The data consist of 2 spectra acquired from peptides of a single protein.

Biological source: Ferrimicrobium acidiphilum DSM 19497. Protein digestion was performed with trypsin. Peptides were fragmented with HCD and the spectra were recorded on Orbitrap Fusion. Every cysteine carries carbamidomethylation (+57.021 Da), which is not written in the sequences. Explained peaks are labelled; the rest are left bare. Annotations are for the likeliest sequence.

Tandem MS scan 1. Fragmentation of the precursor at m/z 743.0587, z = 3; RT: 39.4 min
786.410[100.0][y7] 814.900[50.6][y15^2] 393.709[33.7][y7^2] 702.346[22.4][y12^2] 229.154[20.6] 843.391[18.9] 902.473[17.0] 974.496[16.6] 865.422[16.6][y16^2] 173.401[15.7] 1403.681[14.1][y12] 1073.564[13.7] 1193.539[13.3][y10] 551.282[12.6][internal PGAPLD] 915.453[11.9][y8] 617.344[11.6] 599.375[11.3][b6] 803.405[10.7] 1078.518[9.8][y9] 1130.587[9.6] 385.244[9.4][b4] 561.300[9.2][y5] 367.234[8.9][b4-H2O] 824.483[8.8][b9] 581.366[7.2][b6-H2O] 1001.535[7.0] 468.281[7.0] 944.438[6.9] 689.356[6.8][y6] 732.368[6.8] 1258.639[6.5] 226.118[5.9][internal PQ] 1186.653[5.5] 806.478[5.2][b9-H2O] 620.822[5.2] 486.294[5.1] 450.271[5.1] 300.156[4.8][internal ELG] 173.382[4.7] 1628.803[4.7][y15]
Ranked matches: {"AISLLTPGAPLDYEPQSELGR": "very high"}

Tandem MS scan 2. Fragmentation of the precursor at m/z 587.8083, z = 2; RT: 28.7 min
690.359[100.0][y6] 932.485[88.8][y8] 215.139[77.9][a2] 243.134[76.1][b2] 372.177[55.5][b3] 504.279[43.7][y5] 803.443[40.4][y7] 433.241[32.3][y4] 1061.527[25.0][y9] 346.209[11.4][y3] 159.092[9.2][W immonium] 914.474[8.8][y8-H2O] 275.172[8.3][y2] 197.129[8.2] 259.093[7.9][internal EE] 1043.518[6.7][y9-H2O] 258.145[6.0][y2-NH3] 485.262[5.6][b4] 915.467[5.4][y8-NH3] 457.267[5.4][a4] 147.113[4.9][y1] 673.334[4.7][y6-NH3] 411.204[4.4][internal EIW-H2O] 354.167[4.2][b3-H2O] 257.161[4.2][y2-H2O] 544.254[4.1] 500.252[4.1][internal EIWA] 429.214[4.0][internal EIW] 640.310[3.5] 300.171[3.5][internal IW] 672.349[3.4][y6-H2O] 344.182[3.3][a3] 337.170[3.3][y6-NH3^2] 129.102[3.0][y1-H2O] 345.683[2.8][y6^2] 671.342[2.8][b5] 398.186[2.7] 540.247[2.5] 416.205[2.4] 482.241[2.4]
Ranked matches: {"LEEIWASAQK": "very high"}

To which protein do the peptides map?
p-aminobenzoate N-oxygenase AurF (FEAC_14740, A0A0D8FUP8).

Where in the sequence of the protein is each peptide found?
LEEIWASAQK (35-44), AISLLTPGAPLDYEPQSELGR (125-145).

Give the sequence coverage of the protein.
Of the 341 residues in the protein, the peptides cover 31, or 9%.